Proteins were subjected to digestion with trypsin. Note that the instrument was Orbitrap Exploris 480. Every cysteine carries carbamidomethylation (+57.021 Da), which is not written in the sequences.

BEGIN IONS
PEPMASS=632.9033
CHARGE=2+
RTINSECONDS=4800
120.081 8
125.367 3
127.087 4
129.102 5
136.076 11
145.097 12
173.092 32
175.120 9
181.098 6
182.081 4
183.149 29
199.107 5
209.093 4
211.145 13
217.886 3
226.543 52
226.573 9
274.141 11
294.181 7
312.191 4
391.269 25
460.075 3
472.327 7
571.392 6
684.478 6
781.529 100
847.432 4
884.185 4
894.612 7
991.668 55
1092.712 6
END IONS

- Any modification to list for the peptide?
  No, nothing to report.

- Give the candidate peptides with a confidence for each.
  TATPIPLVIIAR (prob. 0.99)

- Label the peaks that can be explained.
  145.10: a2, 173.09: b2, 175.12: y1, 181.10: int(TP-18), 183.15: int(PI-28), 199.11: int(TP), 211.15: int(PI), 274.14: b3, 294.18: int(TPI-18), 312.19: int(TPI), 391.27: y7^2, 472.33: y4, 571.39: y5, 684.48: y6, 781.53: y7, 894.61: y8, 991.67: y9, 1092.71: y10

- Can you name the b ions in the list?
  b2 and b3.

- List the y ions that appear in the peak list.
  y1, y4, y5, y6, y7, y8, y9 and y10.

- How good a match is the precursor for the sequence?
  Theoretical m/z 632.9030; mass error +0.5 ppm.

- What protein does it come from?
  proline--tRNA ligase (DAEQUDRAFT_667747, A0A165R9I6, Daedalea quercina), residues 61 to 72 (not unique: other genes encoding it, 1).